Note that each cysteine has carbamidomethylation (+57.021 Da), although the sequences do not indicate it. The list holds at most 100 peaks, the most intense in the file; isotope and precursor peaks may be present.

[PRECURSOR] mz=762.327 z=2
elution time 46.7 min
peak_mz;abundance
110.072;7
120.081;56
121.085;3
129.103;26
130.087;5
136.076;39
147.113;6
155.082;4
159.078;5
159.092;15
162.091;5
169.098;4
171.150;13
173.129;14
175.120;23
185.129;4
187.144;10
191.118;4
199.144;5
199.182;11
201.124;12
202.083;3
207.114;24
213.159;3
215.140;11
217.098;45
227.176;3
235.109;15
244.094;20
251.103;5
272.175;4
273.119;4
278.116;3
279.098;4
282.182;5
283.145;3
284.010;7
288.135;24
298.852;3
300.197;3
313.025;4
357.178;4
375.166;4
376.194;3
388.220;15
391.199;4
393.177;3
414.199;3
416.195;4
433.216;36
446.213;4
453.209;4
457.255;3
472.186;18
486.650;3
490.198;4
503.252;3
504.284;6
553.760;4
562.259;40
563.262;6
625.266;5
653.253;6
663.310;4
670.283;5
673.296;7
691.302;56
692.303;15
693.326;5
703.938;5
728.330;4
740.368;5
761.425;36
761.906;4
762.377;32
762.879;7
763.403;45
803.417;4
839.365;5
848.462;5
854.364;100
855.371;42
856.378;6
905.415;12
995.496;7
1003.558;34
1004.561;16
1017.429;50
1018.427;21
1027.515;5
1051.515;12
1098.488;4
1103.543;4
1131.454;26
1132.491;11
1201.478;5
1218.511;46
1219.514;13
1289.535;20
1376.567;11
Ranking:
1. FSASNYYEEGSNR: 99%
PTMs: none; Chemical formula: C65H90N18O25; Calculated monoisotopic mass: 1522.6325 Da; Matched intensity: 56%; Backbone bonds with an ion: 11 of 12; Protein: Serine/threonine-protein phosphatase with EF-hands 1 (PPEF1, O14829); Position in protein: 422-434; Species: Homo sapiens
Labelled peaks: F immonium 120.081, F immonium+i 121.085, Y immonium 136.076, int. SA 159.078, y1 175.120, int. SN 202.083, a2 207.114, b2-H2O 217.098, b2 235.109, int. ASN 273.119, int. NY 278.116, b3-H2O 288.135, b4-H2O 375.166, y3 376.194, b4 393.177, y4 433.216, b5-NH3 490.198, y5 562.259, y5+i 563.262, b6-NH3 653.253, b6 670.283, y6-H2O 673.296, y6 691.302, y6+i 692.303, y7 854.364, y7+i 855.371, y7+2i 856.378, y8 1017.429, y8+i 1018.427, y10-NH3 1201.478, y10 1218.511, y10+i 1219.514, y11 1289.535, y12 1376.567

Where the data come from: Origin (species): Homo sapiens. The fragments were produced by HCD.